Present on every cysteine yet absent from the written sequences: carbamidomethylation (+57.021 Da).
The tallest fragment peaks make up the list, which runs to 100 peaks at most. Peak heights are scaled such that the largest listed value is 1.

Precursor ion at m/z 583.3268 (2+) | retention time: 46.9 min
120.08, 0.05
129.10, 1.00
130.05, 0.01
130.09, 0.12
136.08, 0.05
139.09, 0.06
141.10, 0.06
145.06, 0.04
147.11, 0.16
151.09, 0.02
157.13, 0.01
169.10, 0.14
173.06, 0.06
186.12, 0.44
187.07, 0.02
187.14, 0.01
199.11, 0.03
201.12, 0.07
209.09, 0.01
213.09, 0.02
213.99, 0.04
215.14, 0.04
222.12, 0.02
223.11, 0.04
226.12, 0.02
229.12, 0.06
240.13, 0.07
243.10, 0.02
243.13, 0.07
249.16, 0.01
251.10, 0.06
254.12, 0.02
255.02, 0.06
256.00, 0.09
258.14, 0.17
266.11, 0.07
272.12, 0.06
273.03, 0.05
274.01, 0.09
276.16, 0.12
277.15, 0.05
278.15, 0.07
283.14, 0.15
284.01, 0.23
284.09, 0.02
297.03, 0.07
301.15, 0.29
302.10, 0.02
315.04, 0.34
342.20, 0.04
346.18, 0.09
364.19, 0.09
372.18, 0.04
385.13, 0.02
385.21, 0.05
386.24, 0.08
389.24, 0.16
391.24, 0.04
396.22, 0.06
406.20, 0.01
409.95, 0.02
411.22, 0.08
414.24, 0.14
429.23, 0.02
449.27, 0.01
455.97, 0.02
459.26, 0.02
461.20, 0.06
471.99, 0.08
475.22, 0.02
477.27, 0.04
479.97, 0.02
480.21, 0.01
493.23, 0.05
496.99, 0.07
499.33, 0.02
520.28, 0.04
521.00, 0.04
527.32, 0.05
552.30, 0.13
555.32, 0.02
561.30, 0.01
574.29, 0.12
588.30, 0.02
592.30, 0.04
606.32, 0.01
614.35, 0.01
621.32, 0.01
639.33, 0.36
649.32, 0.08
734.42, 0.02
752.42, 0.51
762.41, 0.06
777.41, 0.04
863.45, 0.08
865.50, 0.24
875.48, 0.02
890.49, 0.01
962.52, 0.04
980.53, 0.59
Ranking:
- GKDILSYLEK, confident, 99%
Elemental formula: C53H88N12O17
Error: +0.0 ppm
Explained intensity: 66%
From protein: E3 ubiquitin-protein ligase RNF130 (RNF130, Q86XS8)
Location: 162-171
Observed mass: 1164.639 Da
Residues whose order the peaks leave open: G1-K2
Explained peaks:
129.10 → y1-H2O
130.09 → y1-NH3
136.08 → Y immonium
147.11 → y1
169.10 → b2-NH3
186.12 → b2
201.12 → internal LS
215.14 → internal LE-CO
223.11 → internal SY-CO
229.12 → internal DI
243.13 → internal LE
249.16 → internal YL-CO
251.10 → internal SY
258.14 → y2-H2O
276.16 → y2
277.15 → internal YL
283.14 → b3-H2O
301.15 → b3
342.20 → internal DIL
346.18 → internal LSY-H2O
364.19 → internal LSY
389.24 → y3
396.22 → b4-H2O
406.20 → internal YLE
414.24 → b4
429.23 → internal DILS
477.27 → internal ILSY
493.23 → internal SYLE
499.33 → a5
527.32 → b5
552.30 → y4
614.35 → b6
621.32 → y5-H2O
639.33 → y5
752.42 → y6
777.41 → b7
865.50 → y7
890.49 → b8
962.52 → y8-H2O
980.53 → y8

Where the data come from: The sample was obtained from Homo sapiens. Protease: trypsin. The method of fragmentation was HCD.